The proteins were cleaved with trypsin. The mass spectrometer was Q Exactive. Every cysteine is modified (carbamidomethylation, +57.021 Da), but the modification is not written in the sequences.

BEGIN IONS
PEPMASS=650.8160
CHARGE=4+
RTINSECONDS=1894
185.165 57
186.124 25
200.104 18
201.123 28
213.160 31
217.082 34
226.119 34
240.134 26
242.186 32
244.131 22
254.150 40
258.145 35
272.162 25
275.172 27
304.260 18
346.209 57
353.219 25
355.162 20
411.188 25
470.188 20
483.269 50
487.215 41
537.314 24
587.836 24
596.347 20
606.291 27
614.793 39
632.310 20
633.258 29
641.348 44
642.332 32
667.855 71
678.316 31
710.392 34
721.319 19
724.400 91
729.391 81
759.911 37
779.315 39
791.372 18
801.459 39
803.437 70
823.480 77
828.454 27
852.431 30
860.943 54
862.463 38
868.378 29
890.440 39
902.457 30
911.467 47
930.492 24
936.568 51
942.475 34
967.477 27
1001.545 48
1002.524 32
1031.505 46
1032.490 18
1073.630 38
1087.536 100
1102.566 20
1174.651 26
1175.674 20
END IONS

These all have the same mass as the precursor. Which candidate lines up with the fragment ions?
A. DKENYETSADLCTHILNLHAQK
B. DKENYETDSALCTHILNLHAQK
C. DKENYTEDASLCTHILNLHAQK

Option B. Series b and y, matched ions: 18 for A, 20 for B and 17 for C.

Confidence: 0.99
Ions assigned: 275.172: y2 +QK; 346.209: y3 +A; 483.269: y4 +H; 596.347: y5 +L; 710.392: y6 +N; 823.480: y7 +L; 936.568: y8 +I; 1073.630: y9 +H; 537.314: y9++; 1174.651: y10 +T; 587.836: y10++; 667.855: y11++ +C; 724.400: y12++ +L; 759.911: y13++ +A; 803.437: y14++ +S; 860.943: y15++ +D; 911.467: y16++ +T; 244.131: b2 +DK; 487.215: b4 +EN; 779.315: b6 +YE; 258.145: y2-NH3; 852.431: y15-NH3++; 902.457: y16-H2O++; 967.477: y17-NH3++; 226.119: b2-H2O; 355.162: b3-H2O; 470.188: b4-NH3; 633.258: b5-NH3; 200.104: AQ internal; 217.082: TD internal; 254.150: SAL-H2O internal; 272.162: SAL internal